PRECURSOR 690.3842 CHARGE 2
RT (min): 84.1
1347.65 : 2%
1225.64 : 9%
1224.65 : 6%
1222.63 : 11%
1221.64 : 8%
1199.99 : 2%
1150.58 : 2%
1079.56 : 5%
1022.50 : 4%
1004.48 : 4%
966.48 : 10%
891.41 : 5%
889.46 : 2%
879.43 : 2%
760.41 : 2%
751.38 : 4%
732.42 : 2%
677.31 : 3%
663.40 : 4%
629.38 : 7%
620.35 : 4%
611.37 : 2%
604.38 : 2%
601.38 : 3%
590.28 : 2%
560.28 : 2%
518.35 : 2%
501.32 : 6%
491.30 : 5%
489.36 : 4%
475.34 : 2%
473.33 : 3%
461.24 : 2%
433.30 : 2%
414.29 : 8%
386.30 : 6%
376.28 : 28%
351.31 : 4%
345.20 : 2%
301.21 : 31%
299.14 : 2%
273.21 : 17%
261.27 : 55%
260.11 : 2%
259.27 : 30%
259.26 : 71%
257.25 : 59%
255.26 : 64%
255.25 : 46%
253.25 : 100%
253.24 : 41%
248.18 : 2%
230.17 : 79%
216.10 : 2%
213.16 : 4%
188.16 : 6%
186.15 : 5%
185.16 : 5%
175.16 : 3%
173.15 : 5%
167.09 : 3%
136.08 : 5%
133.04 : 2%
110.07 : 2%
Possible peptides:
  [TMT6plex]-AISQMEDK[TMT6plex], probability 99%
PTMs: a TMT 6/10/11-plex tag on the N-terminus and a TMT 6/10/11-plex tag on K8; Elemental formula: C53[13C]8H104N12[15N]2O19S; Error: +0.5 ppm; Bonds covered: 7 of 7; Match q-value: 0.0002; Measured neutral mass: 1378.754 Da; Stretches of unproven order: none
Peak assignments: 230.17 (tag ion), 301.21 (b1+), 376.28 (y1+), 273.21 (a1+), 966.48 (y6+), 414.29 (b2+), 629.38 (b4+), 386.30 (a2+), 501.32 (b3+), 491.30 (y2+), 1079.56 (y7+), 620.35 (y3+), 1004.48 (b7+), 751.38 (y4+), 601.38 (a4+), 473.33 (a3+), 889.46 (b6+), 760.41 (b5+), 732.42 (a5+), 611.37 (b4-H2O+), 879.43 (y5+)

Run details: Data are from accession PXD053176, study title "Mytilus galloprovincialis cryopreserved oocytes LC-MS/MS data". The biological material was derived from Mytilus galloprovincialis. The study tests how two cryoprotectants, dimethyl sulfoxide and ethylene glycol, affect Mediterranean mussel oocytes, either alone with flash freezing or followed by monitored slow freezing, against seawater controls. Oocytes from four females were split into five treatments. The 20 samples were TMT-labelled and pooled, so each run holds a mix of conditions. Conditions of this sample: material: oocytes; multiplexed conditions: seawater control, DMSO 1.5 M, ethylene glycol 1.5 M, each cryoprotectant with flash freezing or monitored slow freezing; fraction: 3. The digestion used trypsin. MS instrument: LTQ Orbitrap Elite.